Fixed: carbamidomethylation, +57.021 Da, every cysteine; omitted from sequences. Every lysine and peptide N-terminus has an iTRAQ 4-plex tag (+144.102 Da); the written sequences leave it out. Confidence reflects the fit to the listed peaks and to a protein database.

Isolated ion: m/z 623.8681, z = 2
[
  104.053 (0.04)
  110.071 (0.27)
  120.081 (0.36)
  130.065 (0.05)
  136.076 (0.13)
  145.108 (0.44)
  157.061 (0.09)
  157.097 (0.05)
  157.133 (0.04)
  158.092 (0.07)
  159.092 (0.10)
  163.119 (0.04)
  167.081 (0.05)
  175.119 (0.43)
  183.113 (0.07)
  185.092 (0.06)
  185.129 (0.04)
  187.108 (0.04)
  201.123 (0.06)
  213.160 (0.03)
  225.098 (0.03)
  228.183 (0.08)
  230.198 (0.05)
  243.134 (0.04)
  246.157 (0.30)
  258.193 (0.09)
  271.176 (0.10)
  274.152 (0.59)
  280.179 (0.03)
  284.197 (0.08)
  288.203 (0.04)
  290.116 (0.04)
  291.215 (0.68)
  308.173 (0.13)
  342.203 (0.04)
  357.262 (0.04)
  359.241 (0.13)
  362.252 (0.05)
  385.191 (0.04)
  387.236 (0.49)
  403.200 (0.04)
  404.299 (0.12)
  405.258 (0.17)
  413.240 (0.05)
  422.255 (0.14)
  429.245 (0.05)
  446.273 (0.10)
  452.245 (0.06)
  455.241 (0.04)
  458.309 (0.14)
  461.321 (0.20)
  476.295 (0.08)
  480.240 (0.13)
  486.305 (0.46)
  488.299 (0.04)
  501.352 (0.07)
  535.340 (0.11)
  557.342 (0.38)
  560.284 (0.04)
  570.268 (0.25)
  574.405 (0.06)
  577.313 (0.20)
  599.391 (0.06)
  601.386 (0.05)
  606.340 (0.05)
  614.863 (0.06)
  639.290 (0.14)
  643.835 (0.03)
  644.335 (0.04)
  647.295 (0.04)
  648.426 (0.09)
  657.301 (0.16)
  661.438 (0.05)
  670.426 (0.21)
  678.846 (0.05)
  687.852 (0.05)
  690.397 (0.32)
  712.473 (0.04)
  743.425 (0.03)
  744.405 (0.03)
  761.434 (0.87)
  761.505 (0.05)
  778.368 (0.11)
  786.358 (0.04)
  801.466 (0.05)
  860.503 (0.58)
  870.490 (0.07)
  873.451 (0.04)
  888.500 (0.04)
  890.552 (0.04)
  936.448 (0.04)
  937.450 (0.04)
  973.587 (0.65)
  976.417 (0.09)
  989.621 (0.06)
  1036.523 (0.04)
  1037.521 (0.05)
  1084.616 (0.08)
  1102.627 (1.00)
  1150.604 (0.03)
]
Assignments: {"y1 +R": 175.119, "y2 +I": 288.203, "y3 +A": 359.241, "y4 +S": 446.273, "y5 +M": 577.313, "y6 +L": 690.397, "y7 +A": 761.434, "y8 +V": 860.503, "y9 +L": 973.587, "b1 +E": 274.152, "b2 +L": 387.236, "b3 +V": 486.305, "b4 +A": 557.342, "b5 +L": 670.426, "b6 +M": 801.466, "b7 +S": 888.500, "y1-NH3": 158.092, "y2-NH3": 271.176, "y4-NH3": 429.245, "y5-NH3": 560.284, "y7-H2O": 743.425, "y7-NH3": 744.405, "b7-H2O": 870.490, "a1": 246.157, "a3": 458.309, "precursor-H2O²⁺": 614.863, "internal AL-CO": 157.133, "internal AL": 185.129, "internal LV": 213.160, "internal LVA": 284.197, "internal MSA": 290.116, "internal ALMS": 403.200, "imm(M)": 104.053, "cleaved tag": 145.108}
Peptide call: ELVALMSAIR
Match confidence: 0.99
Next best: nothing close
Modified residues: only the fixed ones | Formula: C52[13C]3H99N14[15N]O15S | Calculated mass: 1245.7237 Da | Precursor mass error: -1.6 ppm | Share of listed intensity explained: 52% | Bonds covered: 9 of 9 | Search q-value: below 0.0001 | Source protein: Leukotriene A-4 hydrolase (Lta4h, P24527) | Protein positions: 166-175 | Species: Mus musculus | Measured neutral mass: 1245.722 Da

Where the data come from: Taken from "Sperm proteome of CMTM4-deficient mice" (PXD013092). The sample was obtained from Mus musculus. Proteins were cut into peptides with trypsin. Measured on Q Exactive.